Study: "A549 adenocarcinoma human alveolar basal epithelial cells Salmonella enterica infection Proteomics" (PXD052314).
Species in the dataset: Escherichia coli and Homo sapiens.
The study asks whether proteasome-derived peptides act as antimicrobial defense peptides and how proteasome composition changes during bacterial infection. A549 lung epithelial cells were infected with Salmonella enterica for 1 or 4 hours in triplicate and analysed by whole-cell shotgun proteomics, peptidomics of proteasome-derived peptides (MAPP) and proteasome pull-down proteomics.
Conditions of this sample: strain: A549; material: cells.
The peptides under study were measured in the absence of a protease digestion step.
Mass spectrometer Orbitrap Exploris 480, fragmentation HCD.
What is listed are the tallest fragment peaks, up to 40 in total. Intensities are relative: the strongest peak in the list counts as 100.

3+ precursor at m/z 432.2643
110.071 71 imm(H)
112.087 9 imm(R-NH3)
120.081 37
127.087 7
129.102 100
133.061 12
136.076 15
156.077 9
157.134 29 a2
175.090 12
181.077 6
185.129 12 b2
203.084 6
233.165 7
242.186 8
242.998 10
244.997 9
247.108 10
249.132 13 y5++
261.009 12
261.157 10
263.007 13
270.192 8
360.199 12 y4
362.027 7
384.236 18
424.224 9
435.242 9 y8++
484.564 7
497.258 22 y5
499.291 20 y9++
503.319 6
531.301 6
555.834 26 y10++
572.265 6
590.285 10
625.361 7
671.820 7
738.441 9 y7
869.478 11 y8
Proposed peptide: ALLKMLKHGRAG
Estimated confidence: 0.99
Modified residues: none
Mass error: +0.6 ppm
Matched intensity: 39%
Bonds covered: 6 of 11
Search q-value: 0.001
Residues the ladder does not order: A1-L2, L6-K7, G9-G12